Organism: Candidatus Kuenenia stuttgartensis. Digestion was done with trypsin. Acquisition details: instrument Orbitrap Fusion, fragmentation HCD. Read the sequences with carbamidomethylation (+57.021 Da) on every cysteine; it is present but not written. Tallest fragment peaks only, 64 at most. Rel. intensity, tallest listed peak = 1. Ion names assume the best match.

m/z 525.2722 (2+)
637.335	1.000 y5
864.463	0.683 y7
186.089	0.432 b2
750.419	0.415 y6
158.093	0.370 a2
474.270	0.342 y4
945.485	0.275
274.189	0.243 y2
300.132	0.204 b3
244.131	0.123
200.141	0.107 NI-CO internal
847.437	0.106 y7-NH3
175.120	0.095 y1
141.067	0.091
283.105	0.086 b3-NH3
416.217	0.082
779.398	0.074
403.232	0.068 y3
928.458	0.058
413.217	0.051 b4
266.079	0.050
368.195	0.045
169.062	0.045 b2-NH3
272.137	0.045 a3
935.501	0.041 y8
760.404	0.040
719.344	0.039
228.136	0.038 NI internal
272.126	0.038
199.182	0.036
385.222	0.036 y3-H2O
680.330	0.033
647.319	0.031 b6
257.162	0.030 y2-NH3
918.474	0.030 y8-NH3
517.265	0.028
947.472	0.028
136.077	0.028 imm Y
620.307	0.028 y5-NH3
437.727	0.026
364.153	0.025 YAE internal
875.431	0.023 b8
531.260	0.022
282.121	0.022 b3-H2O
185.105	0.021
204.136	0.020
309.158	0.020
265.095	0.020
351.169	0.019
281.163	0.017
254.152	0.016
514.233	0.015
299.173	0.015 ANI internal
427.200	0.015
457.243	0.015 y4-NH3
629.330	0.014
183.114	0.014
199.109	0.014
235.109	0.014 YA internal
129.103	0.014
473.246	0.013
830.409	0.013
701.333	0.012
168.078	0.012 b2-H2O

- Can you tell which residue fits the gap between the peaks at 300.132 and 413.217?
  The observed gap, 113.085, agrees with the residue mass of leucine or isoleucine (L/I), 113.084.

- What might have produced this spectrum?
  NANIYAEVR
Assignment confidence: 99%

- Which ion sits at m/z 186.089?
  The identity of the m/z 186.089 peak is b2: the first 2 residues (NA), charge 1+.